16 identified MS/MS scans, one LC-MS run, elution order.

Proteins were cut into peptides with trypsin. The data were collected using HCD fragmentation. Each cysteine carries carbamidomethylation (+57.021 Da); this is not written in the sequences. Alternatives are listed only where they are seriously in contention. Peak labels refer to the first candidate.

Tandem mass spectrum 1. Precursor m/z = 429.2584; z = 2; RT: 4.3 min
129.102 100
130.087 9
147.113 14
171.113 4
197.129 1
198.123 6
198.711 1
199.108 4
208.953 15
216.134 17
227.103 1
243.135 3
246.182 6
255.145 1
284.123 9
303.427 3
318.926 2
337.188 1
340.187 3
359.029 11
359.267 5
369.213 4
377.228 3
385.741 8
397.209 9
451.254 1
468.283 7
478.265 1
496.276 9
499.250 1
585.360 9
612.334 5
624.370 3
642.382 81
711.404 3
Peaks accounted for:
| m/z | ion |
|---|---|
| 147.113 | y1 |
| 246.182 | y2 |
| 359.267 | y3 |
| 585.360 | y5 |
| 642.382 | y6 |
| 385.741 | y7^2 |
| 216.134 | b2 |
| 499.250 | b5 |
| 612.334 | b6 |
| 711.404 | b7 |
| 129.102 | y1-18 |
| 130.087 | y1-17 |
| 624.370 | y6-18 |
| 377.228 | y7-17^2 |
| 198.123 | b2-18 |
| 199.108 | b2-17 |
| 255.145 | b3-18 |
| 227.103 | int(PE) |
| 243.135 | int(EL) |
| 284.123 | int(GPE) |
| 340.187 | int(PEL) |
| 397.209 | int(GPEL) |
Match: SKGPELVK
Probability: 99%
Modifications: none
Calculated monoisotopic mass: 856.5018 Da
Intensity explained: 83%

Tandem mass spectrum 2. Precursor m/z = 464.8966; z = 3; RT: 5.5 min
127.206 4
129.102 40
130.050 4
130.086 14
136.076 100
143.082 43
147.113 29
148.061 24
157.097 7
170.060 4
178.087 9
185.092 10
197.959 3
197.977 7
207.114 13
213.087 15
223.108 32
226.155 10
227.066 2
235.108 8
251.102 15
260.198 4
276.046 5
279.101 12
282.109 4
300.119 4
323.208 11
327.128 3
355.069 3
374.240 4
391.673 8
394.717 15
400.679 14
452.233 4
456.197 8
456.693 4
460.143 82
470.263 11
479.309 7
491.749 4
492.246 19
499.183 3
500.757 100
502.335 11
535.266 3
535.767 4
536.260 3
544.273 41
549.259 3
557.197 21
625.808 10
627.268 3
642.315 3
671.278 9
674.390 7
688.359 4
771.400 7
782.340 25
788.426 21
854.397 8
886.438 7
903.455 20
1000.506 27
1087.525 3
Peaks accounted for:
| m/z | ion |
|---|---|
| 147.113 | y1 |
| 260.198 | y2 |
| 374.240 | y3 |
| 502.335 | y4 |
| 674.390 | y6 |
| 788.426 | y7 |
| 394.717 | y7^2 |
| 903.455 | y8 |
| 452.233 | y8^2 |
| 1000.506 | y9 |
| 500.757 | y9^2 |
| 544.273 | y10^2 |
| 625.808 | y11^2 |
| 143.082 | b2 |
| 129.102 | y1-18 |
| 130.086 | y1-17 |
| 771.400 | y7-17 |
| 491.749 | y9-18^2 |
| 492.246 | y9-17^2 |
| 535.266 | y10-18^2 |
| 157.097 | int(SP-28) |
| 185.092 | int(SP) |
| 207.114 | int(AY-28) |
| 213.087 | int(PD) |
| 223.108 | int(YS-28) |
| 235.108 | int(AY) |
| 251.102 | int(YS) |
| 282.109 | int(SPD-18) |
| 300.119 | int(SPD) |
| 327.128 | int(PDN) |
| 136.076 | imm Y |
Match: AAYSPDNGDKNIK
Probability: 99%
Modifications: none
Calculated monoisotopic mass: 1391.6681 Da
Intensity explained: 66%

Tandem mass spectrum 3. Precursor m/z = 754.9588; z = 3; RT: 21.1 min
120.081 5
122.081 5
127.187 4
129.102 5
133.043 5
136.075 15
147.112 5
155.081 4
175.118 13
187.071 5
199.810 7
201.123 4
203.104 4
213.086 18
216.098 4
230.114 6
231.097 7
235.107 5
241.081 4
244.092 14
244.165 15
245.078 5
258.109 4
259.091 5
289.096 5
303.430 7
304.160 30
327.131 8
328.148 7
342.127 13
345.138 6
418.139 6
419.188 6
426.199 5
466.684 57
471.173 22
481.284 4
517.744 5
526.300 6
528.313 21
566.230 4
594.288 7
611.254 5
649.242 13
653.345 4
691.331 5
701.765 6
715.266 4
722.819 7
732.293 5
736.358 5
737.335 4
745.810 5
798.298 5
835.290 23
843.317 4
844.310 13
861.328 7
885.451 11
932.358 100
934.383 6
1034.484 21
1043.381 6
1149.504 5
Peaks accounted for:
| m/z | ion |
|---|---|
| 175.118 | y1 |
| 304.160 | y2 |
| 419.188 | y3 |
| 649.242 | y5 |
| 932.358 | y8 |
| 466.684 | y8^2 |
| 701.765 | y12^2 |
| 231.097 | b2 |
| 345.138 | b3 |
| 732.293 | b6 |
| 861.328 | b7 |
| 1043.381 | y9-18 |
| 213.086 | b2-18 |
| 327.131 | b3-18 |
| 426.199 | b4-18 |
| 715.266 | b6-17 |
| 843.317 | b7-18 |
| 844.310 | b7-17 |
| 203.104 | a2 |
| 155.081 | int(PG) |
| 187.071 | int(GE) |
| 216.098 | int(TN) |
| 230.114 | int(QE-28) |
| 241.081 | int(EE-18) |
| 245.078 | int(DE) |
| 258.109 | int(QE) |
| 259.091 | int(EE) |
| 289.096 | int(CQ) |
| 342.127 | int(EPD) |
| 418.139 | int(CQE) |
| 471.173 | int(EPDE) |
| 133.043 | imm C(cam) |
Match: ETNVCQEPDEEPGEDDDER
Probability: 99%
Modifications: only the fixed ones
Calculated monoisotopic mass: 2261.8502 Da
Intensity explained: 62%

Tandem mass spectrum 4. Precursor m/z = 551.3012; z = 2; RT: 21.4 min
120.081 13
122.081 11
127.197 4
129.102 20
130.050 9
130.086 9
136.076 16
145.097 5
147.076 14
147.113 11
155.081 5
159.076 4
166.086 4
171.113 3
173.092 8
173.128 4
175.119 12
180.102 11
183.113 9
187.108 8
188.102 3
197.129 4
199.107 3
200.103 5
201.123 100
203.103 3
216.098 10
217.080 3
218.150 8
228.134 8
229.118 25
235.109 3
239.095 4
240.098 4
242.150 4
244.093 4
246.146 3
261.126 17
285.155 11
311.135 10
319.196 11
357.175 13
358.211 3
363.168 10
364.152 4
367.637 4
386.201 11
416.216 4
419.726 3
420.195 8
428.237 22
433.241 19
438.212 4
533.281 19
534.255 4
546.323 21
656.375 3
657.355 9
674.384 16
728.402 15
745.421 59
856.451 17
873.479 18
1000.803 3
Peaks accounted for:
| m/z | ion |
|---|---|
| 147.113 | y1 |
| 218.150 | y2 |
| 319.196 | y3 |
| 433.241 | y4 |
| 546.323 | y5 |
| 674.384 | y6 |
| 745.421 | y7 |
| 873.479 | y8 |
| 229.118 | b2 |
| 357.175 | b3 |
| 129.102 | y1-18 |
| 130.086 | y1-17 |
| 416.216 | y4-17 |
| 656.375 | y6-18 |
| 657.355 | y6-17 |
| 728.402 | y7-17 |
| 856.451 | y8-17 |
| 428.237 | y8-18^2 |
| 201.123 | a2 |
| 145.097 | int(TA-28) |
| 155.081 | int(TA-18) |
| 173.092 | int(TA) |
| 188.102 | int(NT-28) |
| 200.103 | int(QA) |
| 216.098 | int(NT) |
| 228.134 | int(LN) |
| 242.150 | int(LQ) |
Match: DLQAQLNTAK
Probability: 99%
Modifications: none
Calculated monoisotopic mass: 1100.5826 Da
Intensity explained: 63%

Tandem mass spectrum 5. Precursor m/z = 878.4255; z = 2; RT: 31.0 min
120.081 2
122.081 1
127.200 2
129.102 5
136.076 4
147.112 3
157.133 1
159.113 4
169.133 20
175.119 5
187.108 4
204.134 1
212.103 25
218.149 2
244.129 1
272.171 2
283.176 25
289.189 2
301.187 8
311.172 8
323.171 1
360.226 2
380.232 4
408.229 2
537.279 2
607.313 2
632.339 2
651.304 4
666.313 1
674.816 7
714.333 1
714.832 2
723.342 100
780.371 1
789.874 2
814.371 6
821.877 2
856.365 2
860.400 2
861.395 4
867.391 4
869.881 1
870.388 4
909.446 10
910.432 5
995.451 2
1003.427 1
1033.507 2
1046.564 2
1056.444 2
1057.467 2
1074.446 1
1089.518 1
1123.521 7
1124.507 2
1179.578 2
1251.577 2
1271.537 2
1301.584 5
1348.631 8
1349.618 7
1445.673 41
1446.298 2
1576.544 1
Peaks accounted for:
| m/z | ion |
|---|---|
| 175.119 | y1 |
| 537.279 | y4 |
| 666.313 | y5 |
| 780.371 | y6 |
| 867.391 | y7 |
| 995.451 | y8 |
| 1123.521 | y9 |
| 1251.577 | y10 |
| 1348.631 | y11 |
| 674.816 | y11^2 |
| 1445.673 | y12 |
| 723.342 | y12^2 |
| 212.103 | b3 |
| 311.172 | b4 |
| 408.229 | b5 |
| 714.333 | y12-18^2 |
| 714.832 | y12-17^2 |
| 283.176 | a4 |
| 380.232 | a5 |
| 323.171 | int(PPQ) |
| 120.081 | imm F |
Match: GGPVPPQQQSNETFNR
Probability: 99%
Modifications: none
Calculated monoisotopic mass: 1754.8336 Da
Intensity explained: 64%

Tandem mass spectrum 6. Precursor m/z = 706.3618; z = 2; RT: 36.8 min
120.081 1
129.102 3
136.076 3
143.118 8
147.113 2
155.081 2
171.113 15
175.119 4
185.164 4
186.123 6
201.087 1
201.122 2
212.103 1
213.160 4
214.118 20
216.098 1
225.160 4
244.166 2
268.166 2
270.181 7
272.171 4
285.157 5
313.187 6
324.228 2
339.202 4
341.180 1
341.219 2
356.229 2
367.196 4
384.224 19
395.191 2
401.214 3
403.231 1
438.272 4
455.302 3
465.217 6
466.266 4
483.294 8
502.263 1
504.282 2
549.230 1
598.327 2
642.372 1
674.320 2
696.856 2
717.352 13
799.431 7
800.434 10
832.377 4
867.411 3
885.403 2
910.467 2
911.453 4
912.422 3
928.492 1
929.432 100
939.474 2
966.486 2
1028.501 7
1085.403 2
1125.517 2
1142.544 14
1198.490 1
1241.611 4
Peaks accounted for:
| m/z | ion |
|---|---|
| 175.119 | y1 |
| 401.214 | y3 |
| 502.263 | y4 |
| 717.352 | y6 |
| 832.377 | y7 |
| 929.432 | y8 |
| 465.217 | y8^2 |
| 1028.501 | y9 |
| 1142.544 | y10 |
| 1241.611 | y11 |
| 171.113 | b2 |
| 270.181 | b3 |
| 384.224 | b4 |
| 483.294 | b5 |
| 910.467 | b9 |
| 1125.517 | y10-17 |
| 367.196 | b4-17 |
| 466.266 | b5-17 |
| 143.118 | a2 |
| 356.229 | a4 |
| 186.123 | int(VN-28) |
| 214.118 | int(VN) |
| 216.098 | int(TN) |
| 313.187 | int(VVN) |
Match: AVVNVPDTNTPER
Probability: 99%
Modifications: none
Calculated monoisotopic mass: 1410.7103 Da
Intensity explained: 71%

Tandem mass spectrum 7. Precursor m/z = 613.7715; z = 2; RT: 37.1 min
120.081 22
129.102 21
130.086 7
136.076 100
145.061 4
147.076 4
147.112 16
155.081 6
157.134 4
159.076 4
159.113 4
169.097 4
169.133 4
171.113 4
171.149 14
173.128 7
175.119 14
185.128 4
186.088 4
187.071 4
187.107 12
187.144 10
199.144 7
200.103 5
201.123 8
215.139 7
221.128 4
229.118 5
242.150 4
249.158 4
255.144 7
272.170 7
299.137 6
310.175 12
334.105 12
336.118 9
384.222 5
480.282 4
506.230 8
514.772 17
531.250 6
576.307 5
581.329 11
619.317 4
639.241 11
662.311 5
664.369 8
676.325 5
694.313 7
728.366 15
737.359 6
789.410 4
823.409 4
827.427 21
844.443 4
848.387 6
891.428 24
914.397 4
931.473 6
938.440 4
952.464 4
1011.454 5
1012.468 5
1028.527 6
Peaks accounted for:
| m/z | ion |
|---|---|
| 147.112 | y1 |
| 310.175 | y2 |
| 480.282 | y4 |
| 581.329 | y5 |
| 728.366 | y6 |
| 891.428 | y7 |
| 336.118 | b3 |
| 129.102 | y1-18 |
| 130.086 | y1-17 |
| 664.369 | y6-64 |
| 827.427 | y7-64 |
| 145.061 | a2 |
| 136.076 | imm Y |
Match: DGYYM(+15.99)TGIYK
Probability: 99%
Modifications: oxidation on M5
Calculated monoisotopic mass: 1225.5325 Da
Intensity explained: 43%

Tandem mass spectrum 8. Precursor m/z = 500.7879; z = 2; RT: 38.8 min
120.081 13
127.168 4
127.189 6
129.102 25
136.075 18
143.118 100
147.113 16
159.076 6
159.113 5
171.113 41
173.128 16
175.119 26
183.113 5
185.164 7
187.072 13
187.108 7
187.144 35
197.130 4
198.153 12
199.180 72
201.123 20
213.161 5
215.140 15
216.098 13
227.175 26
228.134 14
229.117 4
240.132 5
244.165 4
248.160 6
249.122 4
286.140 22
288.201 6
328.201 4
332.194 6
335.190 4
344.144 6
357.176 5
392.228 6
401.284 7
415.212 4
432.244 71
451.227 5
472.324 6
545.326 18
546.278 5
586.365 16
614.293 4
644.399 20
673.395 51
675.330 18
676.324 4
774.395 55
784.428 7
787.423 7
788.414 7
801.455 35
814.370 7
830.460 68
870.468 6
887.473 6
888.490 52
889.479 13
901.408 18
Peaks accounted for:
| m/z | ion |
|---|---|
| 147.113 | y1 |
| 248.160 | y2 |
| 335.190 | y3 |
| 432.244 | y4 |
| 545.326 | y5 |
| 644.399 | y6 |
| 830.460 | y8 |
| 171.113 | b2 |
| 228.134 | b3 |
| 357.176 | b4 |
| 129.102 | y1-18 |
| 143.118 | a2 |
| 286.140 | int(VGE) |
Match: AVGEVLPSTK
Probability: 99%
Modifications: none
Calculated monoisotopic mass: 999.5601 Da
Intensity explained: 37%

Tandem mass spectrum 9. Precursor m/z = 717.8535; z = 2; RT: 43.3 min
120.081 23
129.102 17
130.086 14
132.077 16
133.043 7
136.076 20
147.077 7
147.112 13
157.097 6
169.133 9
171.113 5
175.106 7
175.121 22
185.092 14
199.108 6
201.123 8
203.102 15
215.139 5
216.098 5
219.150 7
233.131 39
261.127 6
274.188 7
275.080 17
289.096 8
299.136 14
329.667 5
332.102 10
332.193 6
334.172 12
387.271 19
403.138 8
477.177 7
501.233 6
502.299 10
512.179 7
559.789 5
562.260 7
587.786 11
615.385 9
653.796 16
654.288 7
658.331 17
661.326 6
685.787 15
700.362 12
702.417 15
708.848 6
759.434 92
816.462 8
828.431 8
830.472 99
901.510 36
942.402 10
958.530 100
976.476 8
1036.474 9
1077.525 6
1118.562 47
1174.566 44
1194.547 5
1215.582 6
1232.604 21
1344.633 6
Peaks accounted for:
| m/z | ion |
|---|---|
| 175.121 | y1 |
| 274.188 | y2 |
| 387.271 | y3 |
| 502.299 | y4 |
| 615.385 | y5 |
| 702.417 | y6 |
| 759.434 | y7 |
| 830.472 | y8 |
| 901.510 | y9 |
| 958.530 | y10 |
| 1118.562 | y11 |
| 559.789 | y11^2 |
| 1232.604 | y12 |
| 203.102 | b2 |
| 477.177 | b4 |
| 1215.582 | y12-17 |
| 658.331 | y13-18^2 |
| 185.092 | b2-18 |
| 299.136 | b3-18 |
| 175.106 | a2 |
| 708.848 | precursor-18^2 |
| 201.123 | int(SI) |
| 216.098 | int(TN) |
| 275.080 | int(NC) |
| 289.096 | int(CGA) |
| 332.102 | int(NCG) |
| 403.138 | int(NCGA) |
| 133.043 | imm C(cam) |
Match: TTNCGAAGSIDIVR
Probability: 99%
Modifications: only the fixed ones
Calculated monoisotopic mass: 1433.6933 Da
Intensity explained: 61%

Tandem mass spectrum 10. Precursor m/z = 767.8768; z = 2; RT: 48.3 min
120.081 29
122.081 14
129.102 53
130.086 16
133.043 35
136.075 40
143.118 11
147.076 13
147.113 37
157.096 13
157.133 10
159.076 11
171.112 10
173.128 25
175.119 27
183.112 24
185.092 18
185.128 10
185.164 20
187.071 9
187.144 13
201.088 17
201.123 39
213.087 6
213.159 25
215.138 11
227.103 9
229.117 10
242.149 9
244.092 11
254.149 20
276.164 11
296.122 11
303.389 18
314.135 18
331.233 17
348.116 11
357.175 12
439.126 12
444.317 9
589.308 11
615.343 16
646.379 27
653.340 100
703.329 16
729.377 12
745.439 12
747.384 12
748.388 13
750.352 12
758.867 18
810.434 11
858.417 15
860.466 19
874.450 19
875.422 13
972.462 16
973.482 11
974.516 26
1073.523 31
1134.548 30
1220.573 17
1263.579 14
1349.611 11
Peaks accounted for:
| m/z | ion |
|---|---|
| 147.113 | y1 |
| 331.233 | y3 |
| 444.317 | y4 |
| 646.379 | y6 |
| 745.439 | y7 |
| 860.466 | y8 |
| 974.516 | y9 |
| 1134.548 | y10 |
| 1263.579 | y11 |
| 201.123 | b2 |
| 129.102 | y1-18 |
| 130.086 | y1-17 |
| 183.112 | b2-18 |
| 254.149 | b3-18 |
| 173.128 | a2 |
| 758.867 | precursor-18^2 |
| 133.043 | imm C(cam) |
Match: LSAECNDVSDIAIK
Probability: 99%
Modifications: only the fixed ones
Calculated monoisotopic mass: 1533.7345 Da
Intensity explained: 35%

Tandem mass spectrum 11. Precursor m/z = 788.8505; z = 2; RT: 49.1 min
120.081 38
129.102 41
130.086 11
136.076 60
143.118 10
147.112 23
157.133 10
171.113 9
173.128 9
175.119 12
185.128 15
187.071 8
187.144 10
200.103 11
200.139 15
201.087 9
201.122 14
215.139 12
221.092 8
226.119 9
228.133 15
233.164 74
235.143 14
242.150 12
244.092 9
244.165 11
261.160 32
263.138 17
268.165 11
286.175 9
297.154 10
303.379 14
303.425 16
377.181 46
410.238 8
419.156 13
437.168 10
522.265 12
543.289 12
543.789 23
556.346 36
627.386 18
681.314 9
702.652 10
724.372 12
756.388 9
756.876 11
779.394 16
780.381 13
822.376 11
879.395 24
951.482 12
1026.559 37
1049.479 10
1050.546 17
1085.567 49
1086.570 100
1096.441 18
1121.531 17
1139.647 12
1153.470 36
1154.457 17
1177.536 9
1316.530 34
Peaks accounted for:
| m/z | ion |
|---|---|
| 147.112 | y1 |
| 522.265 | y4 |
| 822.376 | y7 |
| 879.395 | y8 |
| 1096.441 | y10 |
| 1153.470 | y11 |
| 1316.530 | y12 |
| 261.160 | b2 |
| 129.102 | y1-18 |
| 130.086 | y1-17 |
| 233.164 | a2 |
| 120.081 | imm F |
| 136.076 | imm Y |
Match: FIYGGCGGNENNFK
Probability: 99%
Modifications: only the fixed ones
Calculated monoisotopic mass: 1575.6776 Da
Intensity explained: 33%

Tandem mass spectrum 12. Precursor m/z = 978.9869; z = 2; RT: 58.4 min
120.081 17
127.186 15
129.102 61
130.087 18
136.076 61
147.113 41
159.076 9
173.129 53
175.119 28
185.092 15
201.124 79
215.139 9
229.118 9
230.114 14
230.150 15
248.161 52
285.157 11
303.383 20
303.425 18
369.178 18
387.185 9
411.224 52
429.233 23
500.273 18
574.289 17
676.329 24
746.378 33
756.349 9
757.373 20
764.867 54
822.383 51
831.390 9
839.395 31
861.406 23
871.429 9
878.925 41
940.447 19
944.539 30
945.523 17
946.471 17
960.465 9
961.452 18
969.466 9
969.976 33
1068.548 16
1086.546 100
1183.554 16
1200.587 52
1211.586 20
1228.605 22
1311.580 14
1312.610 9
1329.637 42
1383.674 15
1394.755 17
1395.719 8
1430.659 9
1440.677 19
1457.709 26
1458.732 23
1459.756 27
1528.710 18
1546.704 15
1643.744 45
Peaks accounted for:
| m/z | ion |
|---|---|
| 147.113 | y1 |
| 248.161 | y2 |
| 411.224 | y3 |
| 574.289 | y4 |
| 746.378 | y6 |
| 861.406 | y7 |
| 1086.546 | y9 |
| 1200.587 | y10 |
| 1329.637 | y11 |
| 1457.709 | y12 |
| 1528.710 | y13 |
| 764.867 | y13^2 |
| 1643.744 | y14 |
| 822.383 | y14^2 |
| 878.925 | y15^2 |
| 201.124 | b2 |
| 429.233 | b4 |
| 500.273 | b5 |
| 757.373 | b7 |
| 871.429 | b8 |
| 1211.586 | b11 |
| 1383.674 | b13 |
| 129.102 | y1-18 |
| 130.087 | y1-17 |
| 230.150 | y2-18 |
| 1068.548 | y9-18 |
| 1183.554 | y10-17 |
| 1312.610 | y11-17 |
| 1440.677 | y12-17 |
| 756.349 | y13-17^2 |
| 173.129 | a2 |
| 969.976 | precursor-18^2 |
| 229.118 | int(ID) |
| 676.329 | int(PKDATY) |
| 136.076 | imm Y |
Match: SLIDAQENPKDATYYTK
Probability: 99%
Modifications: none
Calculated monoisotopic mass: 1955.9476 Da
Intensity explained: 71%

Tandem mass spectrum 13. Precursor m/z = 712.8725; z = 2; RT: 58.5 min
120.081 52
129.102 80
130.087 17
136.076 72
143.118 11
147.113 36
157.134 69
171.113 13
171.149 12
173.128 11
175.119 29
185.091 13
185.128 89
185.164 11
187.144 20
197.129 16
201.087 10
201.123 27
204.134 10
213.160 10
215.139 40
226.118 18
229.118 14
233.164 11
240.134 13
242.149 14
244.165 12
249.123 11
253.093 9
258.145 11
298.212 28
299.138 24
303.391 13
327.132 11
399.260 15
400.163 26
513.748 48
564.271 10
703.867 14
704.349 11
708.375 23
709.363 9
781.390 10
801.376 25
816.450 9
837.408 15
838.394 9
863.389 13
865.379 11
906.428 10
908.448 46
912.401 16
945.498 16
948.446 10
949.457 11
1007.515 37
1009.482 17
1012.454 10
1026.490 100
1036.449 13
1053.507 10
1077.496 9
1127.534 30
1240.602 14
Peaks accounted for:
| m/z | ion |
|---|---|
| 147.113 | y1 |
| 801.376 | y6 |
| 1026.490 | y8 |
| 513.748 | y8^2 |
| 1127.534 | y9 |
| 564.271 | y9^2 |
| 185.128 | b2 |
| 298.212 | b3 |
| 399.260 | b4 |
| 129.102 | y1-18 |
| 130.087 | y1-17 |
| 258.145 | y2-18 |
| 912.401 | y7-17 |
| 157.134 | a2 |
| 703.867 | precursor-18^2 |
| 187.144 | int(LT-28) |
| 197.129 | int(LT-18) |
| 215.139 | int(LT) |
| 226.118 | int(PQ) |
| 249.123 | int(TF) |
| 120.081 | imm F |
| 136.076 | imm Y |
Match: AILTPQNTFYEK
Probability: 90%
Modifications: none
Calculated monoisotopic mass: 1423.7347 Da
Intensity explained: 57%

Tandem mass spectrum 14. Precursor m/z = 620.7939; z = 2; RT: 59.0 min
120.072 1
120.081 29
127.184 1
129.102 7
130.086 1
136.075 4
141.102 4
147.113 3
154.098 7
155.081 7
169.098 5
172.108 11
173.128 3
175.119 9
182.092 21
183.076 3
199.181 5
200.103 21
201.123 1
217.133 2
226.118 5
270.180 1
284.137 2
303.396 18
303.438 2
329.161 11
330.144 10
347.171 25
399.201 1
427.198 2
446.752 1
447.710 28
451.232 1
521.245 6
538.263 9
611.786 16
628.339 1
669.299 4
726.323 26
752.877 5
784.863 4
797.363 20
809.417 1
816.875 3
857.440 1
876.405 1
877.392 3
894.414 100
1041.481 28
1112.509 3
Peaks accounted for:
| m/z | ion |
|---|---|
| 175.119 | y1 |
| 451.232 | y3 |
| 538.263 | y4 |
| 669.299 | y5 |
| 726.323 | y6 |
| 797.363 | y7 |
| 894.414 | y8 |
| 447.710 | y8^2 |
| 1041.481 | y9 |
| 521.245 | y9^2 |
| 1112.509 | y10 |
| 200.103 | b2 |
| 347.171 | b3 |
| 876.405 | y8-18 |
| 877.392 | y8-17 |
| 182.092 | b2-18 |
| 183.076 | b2-17 |
| 329.161 | b3-18 |
| 330.144 | b3-17 |
| 427.198 | b4-17 |
| 172.108 | a2 |
| 611.786 | precursor-18^2 |
| 141.102 | int(PA-28) |
| 169.098 | int(PA) |
| 226.118 | int(PAG) |
| 120.081 | imm F |
Match: QAFPAGMSFER
Probability: 99%
Modifications: none
Calculated monoisotopic mass: 1239.5706 Da
Intensity explained: 83%

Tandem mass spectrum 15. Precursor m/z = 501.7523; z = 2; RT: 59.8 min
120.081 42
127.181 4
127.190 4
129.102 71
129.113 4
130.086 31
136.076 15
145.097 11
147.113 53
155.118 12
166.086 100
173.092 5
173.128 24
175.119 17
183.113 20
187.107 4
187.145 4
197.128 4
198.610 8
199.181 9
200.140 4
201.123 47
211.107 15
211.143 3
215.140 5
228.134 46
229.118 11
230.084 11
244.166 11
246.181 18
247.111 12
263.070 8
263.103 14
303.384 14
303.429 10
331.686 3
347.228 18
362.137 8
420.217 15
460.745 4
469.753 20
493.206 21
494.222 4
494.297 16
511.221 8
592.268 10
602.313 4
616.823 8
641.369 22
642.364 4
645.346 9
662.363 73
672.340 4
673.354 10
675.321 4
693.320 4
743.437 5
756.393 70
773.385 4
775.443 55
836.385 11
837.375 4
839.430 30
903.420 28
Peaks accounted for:
| m/z | ion |
|---|---|
| 147.113 | y1 |
| 246.181 | y2 |
| 347.228 | y3 |
| 494.297 | y4 |
| 641.369 | y5 |
| 756.393 | y6 |
| 903.420 | y7 |
| 247.111 | b2 |
| 362.137 | b3 |
| 129.102 | y1-18 |
| 130.086 | y1-17 |
| 839.430 | y7-64 |
| 183.113 | b2-64 |
| 693.320 | b6-64 |
| 469.753 | precursor-64^2 |
| 511.221 | int(DFFT) |
| 120.081 | imm F |
Match: VM(+15.99)DFFTVK
Probability: 99%
Modifications: oxidation on M2
Calculated monoisotopic mass: 1001.4892 Da
Intensity explained: 41%

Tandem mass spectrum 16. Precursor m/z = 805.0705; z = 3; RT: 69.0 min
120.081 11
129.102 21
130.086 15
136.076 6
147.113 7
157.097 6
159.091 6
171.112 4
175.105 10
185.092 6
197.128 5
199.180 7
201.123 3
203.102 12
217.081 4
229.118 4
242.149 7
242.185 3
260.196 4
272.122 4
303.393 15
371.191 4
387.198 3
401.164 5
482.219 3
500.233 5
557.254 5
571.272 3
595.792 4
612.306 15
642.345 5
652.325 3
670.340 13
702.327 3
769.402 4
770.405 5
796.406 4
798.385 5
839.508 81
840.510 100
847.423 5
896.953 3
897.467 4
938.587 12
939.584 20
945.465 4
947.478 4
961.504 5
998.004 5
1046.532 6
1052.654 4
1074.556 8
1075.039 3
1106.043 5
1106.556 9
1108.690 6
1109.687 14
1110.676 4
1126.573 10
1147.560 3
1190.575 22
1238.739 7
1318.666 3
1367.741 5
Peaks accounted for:
| m/z | ion |
|---|---|
| 147.113 | y1 |
| 260.196 | y2 |
| 1190.575 | y10 |
| 595.792 | y10^2 |
| 1318.666 | y11 |
| 847.423 | y14^2 |
| 896.953 | y15^2 |
| 947.478 | y16^2 |
| 998.004 | y17^2 |
| 1106.043 | y19^2 |
| 203.102 | b2 |
| 612.306 | b11^2 |
| 129.102 | y1-18 |
| 130.086 | y1-17 |
| 242.185 | y2-18 |
| 1126.573 | y10-64 |
| 1147.560 | y20-18^2 |
| 185.092 | b2-18 |
| 272.122 | b3-18 |
| 401.164 | b4-18 |
| 702.327 | b7-18 |
| 652.325 | b12-17^2 |
| 175.105 | a2 |
| 120.081 | imm F |
| 136.076 | imm Y |
Match: TTSETTVFDLKPYTSYTM(+15.99)AIK
Probability: 90%
Modifications: oxidation on M18
Calculated monoisotopic mass: 2412.1770 Da
Intensity explained: 31%